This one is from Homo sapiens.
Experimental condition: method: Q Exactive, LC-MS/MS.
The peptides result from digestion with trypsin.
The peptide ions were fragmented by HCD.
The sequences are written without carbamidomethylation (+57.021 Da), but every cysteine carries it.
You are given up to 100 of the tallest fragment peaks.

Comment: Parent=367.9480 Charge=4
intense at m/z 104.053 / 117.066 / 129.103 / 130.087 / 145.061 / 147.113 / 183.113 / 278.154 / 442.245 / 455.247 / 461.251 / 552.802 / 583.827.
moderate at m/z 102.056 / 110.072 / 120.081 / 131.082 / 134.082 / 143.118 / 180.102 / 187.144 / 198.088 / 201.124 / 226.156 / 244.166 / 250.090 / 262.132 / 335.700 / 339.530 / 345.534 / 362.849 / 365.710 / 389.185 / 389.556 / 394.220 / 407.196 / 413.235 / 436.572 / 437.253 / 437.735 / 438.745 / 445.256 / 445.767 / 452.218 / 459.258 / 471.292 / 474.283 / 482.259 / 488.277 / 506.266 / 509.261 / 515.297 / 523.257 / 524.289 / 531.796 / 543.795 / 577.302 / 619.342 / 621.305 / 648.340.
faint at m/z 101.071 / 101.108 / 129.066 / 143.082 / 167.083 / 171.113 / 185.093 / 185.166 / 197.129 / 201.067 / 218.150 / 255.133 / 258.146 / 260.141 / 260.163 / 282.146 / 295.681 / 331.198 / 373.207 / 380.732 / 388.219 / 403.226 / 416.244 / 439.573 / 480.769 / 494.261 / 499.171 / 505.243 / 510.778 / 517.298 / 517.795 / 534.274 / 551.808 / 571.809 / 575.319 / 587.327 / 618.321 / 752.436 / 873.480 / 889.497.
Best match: SGSAHRPKAAVEMK
Match confidence: 99%
PTMs: none
Molecular formula: C61H105N21O19S
Calculated mass: 1467.7616 Da
Precursor error: +0.9 ppm
Intensity explained: 58%
Bonds covered: 12 of 13
Organism: Homo sapiens
Measured neutral mass: 1467.763 Da
Stretches of unproven order: P7-K8
Peak identities: 101.11 (Imm-K), 102.06 (Imm-E), 104.05 (Imm-M), 110.07 (Imm-H), 117.07 (a2), 129.10 (y1-H2O), 130.09 (y1-NH3), 143.08 (internal-AA), 143.12 (internal-AV-CO), 145.06 (b2), 147.11 (y1), 171.11 (internal-AV), 226.16 (internal-PK), 260.14 (y2-H2O), 278.15 (y2), 389.19 (y3-H2O), 389.56 (y10+++), 407.20 (y3), 413.24 (y11+++), 437.25 (y8++), 437.74 (b9-H2O++), 442.25 (y12+++), 461.25 (y13+++), 482.26 (b10++), 506.27 (y4), 515.30 (y9++), 531.80 (b11++), 575.32 (y10-NH3++), 577.30 (y5), 583.83 (y10++), 619.34 (y11++), 648.34 (y6), 873.48 (y8)